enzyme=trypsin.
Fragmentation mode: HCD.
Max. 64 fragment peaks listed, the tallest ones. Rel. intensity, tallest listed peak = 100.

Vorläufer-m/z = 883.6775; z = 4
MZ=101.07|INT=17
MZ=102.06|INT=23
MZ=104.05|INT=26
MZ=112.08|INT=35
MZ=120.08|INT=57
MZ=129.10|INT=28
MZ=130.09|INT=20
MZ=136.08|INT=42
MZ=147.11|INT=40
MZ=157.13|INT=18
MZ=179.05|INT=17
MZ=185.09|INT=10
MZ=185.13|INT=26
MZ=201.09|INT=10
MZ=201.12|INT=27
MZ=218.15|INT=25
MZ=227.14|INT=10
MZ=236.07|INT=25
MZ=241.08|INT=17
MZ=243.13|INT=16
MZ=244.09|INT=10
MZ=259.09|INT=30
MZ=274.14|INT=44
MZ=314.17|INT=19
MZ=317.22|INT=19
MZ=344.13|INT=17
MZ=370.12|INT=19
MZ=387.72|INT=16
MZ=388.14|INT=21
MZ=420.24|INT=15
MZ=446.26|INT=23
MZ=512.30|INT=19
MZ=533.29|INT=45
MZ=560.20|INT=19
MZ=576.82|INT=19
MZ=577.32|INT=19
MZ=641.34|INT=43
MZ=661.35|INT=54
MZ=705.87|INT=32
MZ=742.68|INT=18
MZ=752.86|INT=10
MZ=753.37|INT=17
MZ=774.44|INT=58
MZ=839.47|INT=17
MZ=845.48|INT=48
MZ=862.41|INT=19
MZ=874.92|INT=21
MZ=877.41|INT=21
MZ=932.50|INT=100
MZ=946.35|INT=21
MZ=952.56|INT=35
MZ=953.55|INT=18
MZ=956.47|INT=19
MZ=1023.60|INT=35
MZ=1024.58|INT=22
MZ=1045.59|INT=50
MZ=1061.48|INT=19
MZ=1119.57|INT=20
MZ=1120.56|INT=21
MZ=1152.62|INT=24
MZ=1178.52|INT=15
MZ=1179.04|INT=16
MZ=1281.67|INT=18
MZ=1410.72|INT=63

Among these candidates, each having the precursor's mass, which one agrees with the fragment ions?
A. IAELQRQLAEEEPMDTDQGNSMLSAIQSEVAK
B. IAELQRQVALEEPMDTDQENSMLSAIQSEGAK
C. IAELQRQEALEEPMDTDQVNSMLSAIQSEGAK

Final answer: A, IAELQRQLAEEEPMDTDQGNSMLSAIQSEVAK.

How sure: 99%
Fragment annotation: 101.07 [Q immonium]; 102.06 [E immonium]; 104.05 [M immonium]; 129.10 [y1-H2O]; 130.09 [y1-NH3]; 147.11 [y1]; 157.13 [a2]; 185.13 [b2]; 201.09 [int. AE]; 201.12 [y2-NH3]; 218.15 [y2]; 241.08 [int. EE-H2O]; 243.13 [int. EL]; 244.09 [int. DQ]; 259.09 [int. EE]; 314.17 [b3]; 317.22 [y3]; 344.13 [int. PMD]; 370.12 [int. EEE-H2O]; 387.72 [y7(2+)]; 388.14 [int. EEE]; 420.24 [b7(2+)]; 446.26 [y4]; 512.30 [b9(2+)]; 533.29 [y5]; 560.20 [int. PMDTD]; 576.82 [b10(2+)]; 577.32 [b10(2+) M+1]; 641.34 [b11(2+)]; 661.35 [y6]; 705.87 [b12(2+)]; 774.44 [y7]; 839.47 [b7]; 845.48 [y8]; 877.41 [b15(2+)]; 932.50 [y9]; 952.56 [b8]; 1023.60 [b9]; 1045.59 [y10]; 1061.48 [y20(2+)]; 1152.62 [b10]; 1178.52 [b21(2+)]; 1281.67 [b11]; 1410.72 [b12]